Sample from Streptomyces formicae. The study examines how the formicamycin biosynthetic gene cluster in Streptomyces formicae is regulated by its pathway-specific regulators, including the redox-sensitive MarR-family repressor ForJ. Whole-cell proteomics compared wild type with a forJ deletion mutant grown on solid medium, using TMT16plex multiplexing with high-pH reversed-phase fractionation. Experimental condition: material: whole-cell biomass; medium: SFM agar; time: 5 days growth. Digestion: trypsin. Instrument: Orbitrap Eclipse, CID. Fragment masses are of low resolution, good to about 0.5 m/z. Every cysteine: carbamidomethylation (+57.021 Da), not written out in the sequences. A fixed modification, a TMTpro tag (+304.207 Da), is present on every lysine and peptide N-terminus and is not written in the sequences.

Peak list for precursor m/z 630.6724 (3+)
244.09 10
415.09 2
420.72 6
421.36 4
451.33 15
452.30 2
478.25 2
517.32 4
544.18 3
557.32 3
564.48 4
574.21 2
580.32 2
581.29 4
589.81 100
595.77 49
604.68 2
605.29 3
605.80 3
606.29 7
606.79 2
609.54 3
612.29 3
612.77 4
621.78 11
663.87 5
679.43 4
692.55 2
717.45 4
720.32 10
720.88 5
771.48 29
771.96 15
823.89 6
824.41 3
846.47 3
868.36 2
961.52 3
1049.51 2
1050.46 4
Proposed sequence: ESEAFDDLDLK
Reliability: 90%
Also possible: -
Mods: only the fixed ones; Calculated mass: 1888.9915 Da; Matched intensity: 14%; Backbone bonds with an ion: 4 of 10; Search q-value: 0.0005; Protein's organism: Streptomyces formicae; Order taken from the database: E1-F5, D6-L8
Assigned peaks: 451.33 [y1], 564.48 [y2], 679.43 [y3], 868.36 [b5], 606.29 [b8 2+], 663.87 [b9 2+], 720.32 [b10 2+], 452.30 [y1 iso1]